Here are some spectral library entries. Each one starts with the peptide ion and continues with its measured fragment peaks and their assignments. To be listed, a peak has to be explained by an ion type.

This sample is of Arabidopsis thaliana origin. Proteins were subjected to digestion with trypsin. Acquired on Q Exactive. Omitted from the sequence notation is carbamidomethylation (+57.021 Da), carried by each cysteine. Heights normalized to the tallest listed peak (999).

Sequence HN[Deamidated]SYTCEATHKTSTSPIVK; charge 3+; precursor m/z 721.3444
(183.1490, 75) PI-CO internal
(211.1430, 72) PI internal
(228.1705, 69) y(2)-H2O
(246.1805, 703) y(2)
(253.0928, 999) b(2)
(266.1612, 65) HK internal
(340.1244, 184) b(3)
(456.3181, 489) y(4)
(480.7873, 55) y(9)++
(543.3480, 129) y(5)
(549.3196, 217) y(10)++
(592.7247, 50) b(10)-H2O++
(635.3635, 60) y(12)++
(656.7708, 167) b(11)-H2O++
(665.7779, 454) b(11)++
(715.3380, 715) precursor-H2O+++
(731.4257, 322) y(7)
(814.4675, 78) y(8)-H2O
(830.4155, 133) y(15)++
(832.4772, 899) y(8)
(844.8535, 173) b(15)-H2O++
(853.8564, 139) b(15)++
(893.3130, 194) b(7)
(893.8745, 56) b(16)-NH3++
(911.9623, 77) y(16)++
(946.9694, 140) y(17)-NH3++
(949.9263, 173) b(17)-H2O++
(955.4697, 658) y(17)++
(958.9269, 360) b(17)++
(960.5750, 536) y(9)
(964.3503, 132) b(8)
(1003.9795, 160) y(18)-H2O++
(1008.4529, 125) b(18)++
(1012.9837, 812) y(18)++
(1047.3990, 242) b(9)-H2O
(1048.3831, 78) b(9)-NH3
(1065.3948, 314) b(9)
(1097.6384, 221) y(10)
(1198.6740, 54) y(11)
(1202.4475, 126) b(10)
(1269.7178, 61) y(12)
Chance of being right: 99%

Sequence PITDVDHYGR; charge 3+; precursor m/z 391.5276
(86.0969, 517) imm L/I
(88.0397, 46) imm D
(110.0714, 336) imm H
(112.0869, 20) imm R-NH3
(136.0752, 50) imm Y
(158.0923, 22) y(1)-NH3
(175.1190, 93) y(1)
(183.1491, 999) a(2)
(187.1074, 80) DV-CO internal
(187.1439, 129) IT-CO internal
(189.0867, 92) TD-CO internal
(197.1284, 19) IT-H2O internal
(211.1438, 168) b(2)
(215.1012, 19) DV internal
(215.1384, 76) IT internal
(217.0816, 323) TD internal
(232.1401, 208) y(2)
(253.0923, 37) DH internal
(266.6347, 307) y(4)++
(312.1543, 42) ITD-H2O internal
(312.1913, 25) b(3)
(315.1430, 35) y(5)-H2O++
(316.1515, 41) TDV internal
(324.1476, 161) y(5)++
(330.1648, 55) ITD internal
(352.1602, 32) VDH internal
(364.6762, 97) y(6)-H2O++
(373.6819, 292) y(6)++
(378.1771, 28) y(3)-NH3
(385.5232, 28) precursor-H2O+++
(395.2032, 494) y(3)
(409.2067, 18) b(4)-H2O
(422.1906, 36) y(7)-H2O++
(427.2183, 103) b(4)
(431.1954, 244) y(7)++
(472.7143, 173) y(8)-H2O++
(481.7197, 714) y(8)++
(515.2343, 23) y(4)-NH3
(529.2576, 54) y(9)-H2O++
(532.2624, 446) y(4)
(538.2626, 162) y(9)++
(629.2736, 24) y(5)-H2O
(630.2603, 18) y(5)-NH3
(641.3135, 46) b(6)
(647.2887, 467) y(5)
(746.3582, 224) y(6)
(843.3677, 27) y(7)-H2O
(844.3602, 19) y(7)-NH3
(861.3857, 253) y(7)
(962.4309, 146) y(8)
Chance of being right: 99%